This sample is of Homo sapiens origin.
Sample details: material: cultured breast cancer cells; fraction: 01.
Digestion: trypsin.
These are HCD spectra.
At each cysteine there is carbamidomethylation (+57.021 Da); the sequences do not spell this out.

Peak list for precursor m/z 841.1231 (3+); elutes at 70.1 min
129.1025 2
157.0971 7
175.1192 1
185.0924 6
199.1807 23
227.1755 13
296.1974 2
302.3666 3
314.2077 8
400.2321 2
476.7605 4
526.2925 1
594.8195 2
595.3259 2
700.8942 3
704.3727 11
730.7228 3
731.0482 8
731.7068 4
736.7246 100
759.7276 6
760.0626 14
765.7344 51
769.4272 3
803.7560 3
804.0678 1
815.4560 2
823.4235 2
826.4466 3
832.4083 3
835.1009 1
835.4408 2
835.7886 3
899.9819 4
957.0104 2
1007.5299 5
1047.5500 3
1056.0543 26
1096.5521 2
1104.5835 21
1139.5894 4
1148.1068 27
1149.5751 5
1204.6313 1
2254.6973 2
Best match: LISPPTNFNHLVHVGPANGRPGAR [99%]
PTMs: none
Elemental formula: C112H177N37O30
Explained intensity: 78%
Cleavages seen: 15 of 23
From protein: Serine/threonine-protein kinase MRCK gamma (CDC42BPG, Q6DT37)
Protein's organism: Homo sapiens
Observed mass: 2520.347 Da
Stretches of unproven order: L11-V12, G15-R20, P21-A23
Labelled peaks:
| m/z | ion |
|---|---|
| 175.1192 | y1+ +R |
| 400.2321 | y4+ +PGA |
| 476.7605 | y10++ |
| 526.2925 | y11++ +V |
| 594.8195 | y12++ +H |
| 700.8942 | y14++ +LV |
| 769.4272 | y15++ +H |
| 826.4466 | y16++ +N |
| 899.9819 | y17++ +F |
| 957.0104 | y18++ +N |
| 1007.5299 | y19++ +T |
| 1056.0543 | y20++ +P |
| 1104.5835 | y21++ +P |
| 736.7246 | y21+++ |
| 1148.1068 | y22++ +S |
| 765.7344 | y22+++ |
| 1204.6313 | y23++ +I |
| 227.1755 | b2+ +LI |
| 314.2077 | b3+ +S |
| 1047.5500 | y20-NH3++ |
| 1139.5894 | y22-NH3++ |
| 296.1974 | b3-H2O+ |
| 199.1807 | a2+ |
| 835.4408 | precursor-NH3+++ |
| 595.3259 | y12++ M+1 |